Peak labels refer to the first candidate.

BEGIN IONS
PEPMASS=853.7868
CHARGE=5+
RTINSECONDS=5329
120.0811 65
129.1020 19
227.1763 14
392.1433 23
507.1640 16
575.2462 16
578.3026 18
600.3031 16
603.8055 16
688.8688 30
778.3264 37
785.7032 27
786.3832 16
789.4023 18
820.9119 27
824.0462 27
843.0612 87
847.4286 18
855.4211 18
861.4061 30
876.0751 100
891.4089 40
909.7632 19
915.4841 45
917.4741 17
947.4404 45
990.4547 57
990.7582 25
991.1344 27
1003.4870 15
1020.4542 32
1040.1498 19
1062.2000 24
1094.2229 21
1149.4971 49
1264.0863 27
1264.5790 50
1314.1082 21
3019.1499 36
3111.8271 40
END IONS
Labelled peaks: 861.4061 is y6, 600.3031 is y9++, 1003.4870 is y15++, 785.7032 is y17+++, 824.0462 is y18+++, 1264.0863 is y19++, 843.0612 is y19+++, 876.0751 is y20+++, 947.4404 is y22+++, 990.4547 is y23+++, 778.3264 is b6, 891.4089 is b7, 1020.4542 is b8, 1149.4971 is b9, 575.2462 is b9++, 120.0811 is b2-H2O++, 392.1433 is int. FED, 1264.5790 is y19++ M+1
Match: KQC[+57.0215]ETMLEEFEDVVGDWYFHHQEQPLQHFLC[+57.0215]ER - fairly confident
Modifications: carbamidomethylation on C3 and carbamidomethylation on C31
Chemical formula: C189H270N50O58S3
Calculated mass: 4263.8877 Da
Precursor mass error: +2.3 ppm
Share of listed intensity explained: 60%
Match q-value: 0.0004
From protein: Protein canopy homolog 4 (Cnpy4, Q8BQ47)
Neutral mass: 4263.898 Da

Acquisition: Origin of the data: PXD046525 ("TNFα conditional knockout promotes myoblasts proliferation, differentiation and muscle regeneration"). Organism of origin: Mus musculus. Enzymatic digestion was performed using trypsin. The spectra come from Orbitrap Exploris 480, and fragmentation was by HCD.